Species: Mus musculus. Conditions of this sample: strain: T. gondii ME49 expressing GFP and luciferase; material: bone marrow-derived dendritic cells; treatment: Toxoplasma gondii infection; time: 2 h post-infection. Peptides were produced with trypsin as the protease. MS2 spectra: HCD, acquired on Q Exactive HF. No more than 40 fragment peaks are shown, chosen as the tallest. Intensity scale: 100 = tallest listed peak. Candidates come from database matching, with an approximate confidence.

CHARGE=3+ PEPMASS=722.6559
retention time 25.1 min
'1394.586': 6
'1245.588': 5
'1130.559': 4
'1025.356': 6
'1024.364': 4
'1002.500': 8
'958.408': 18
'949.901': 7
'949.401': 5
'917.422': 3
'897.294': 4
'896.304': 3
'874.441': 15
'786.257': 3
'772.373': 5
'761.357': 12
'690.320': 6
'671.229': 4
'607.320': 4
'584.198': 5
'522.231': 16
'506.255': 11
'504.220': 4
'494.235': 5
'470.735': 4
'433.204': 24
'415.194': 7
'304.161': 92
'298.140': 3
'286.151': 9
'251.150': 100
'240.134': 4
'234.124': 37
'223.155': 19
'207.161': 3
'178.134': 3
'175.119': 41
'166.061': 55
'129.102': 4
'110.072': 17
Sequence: IHPEASHPAAIQQDSC[Trioxidation]EER, 0.90
Modified residues: trioxidation on C16
Chemical formula: C87H136N28O35S
Theoretical neutral mass: 2164.9444 Da
From protein: Protein Niban 1 (Niban1, Q3UW53)
Position in protein: 741-759
Species: Mus musculus
Order taken from the database: I1-H2, P3-H7, P8-A9, I11-Q13
Labelled peaks:
'1394.586': 6 "y12"
'1245.588': 5 "unassigned"
'1130.559': 4 "unassigned"
'1025.356': 6 "y8-NH3"
'1024.364': 4 "y8-H2O"
'1002.500': 8 "unassigned"
'958.408': 18 "y17²⁺"
'949.901': 7 "y17-NH3²⁺"
'949.401': 5 "y17-H2O²⁺"
'917.422': 3 "unassigned"
'897.294': 4 "y7-NH3"
'896.304': 3 "y7-H2O"
'874.441': 15 "unassigned"
'786.257': 3 "y6"
'772.373': 5 "b7"
'761.357': 12 "unassigned"
'690.320': 6 "unassigned"
'671.229': 4 "y5"
'607.320': 4 "unassigned"
'584.198': 5 "y4"
'522.231': 16 "int PEASH"
'506.255': 11 "b10²⁺"
'504.220': 4 "unassigned"
'494.235': 5 "unassigned"
'470.735': 4 "b9²⁺"
'433.204': 24 "y3"
'415.194': 7 "y3-H2O"
'304.161': 92 "y2"
'298.140': 3 "int PEA"
'286.151': 9 "y2-H2O"
'251.150': 100 "b2"
'240.134': 4 "int PAA"
'234.124': 37 "unassigned"
'223.155': 19 "a2"
'207.161': 3 "unassigned"
'178.134': 3 "unassigned"
'175.119': 41 "y1"
'166.061': 55 "unassigned"
'129.102': 4 "unassigned"
'110.072': 17 "Imm-H"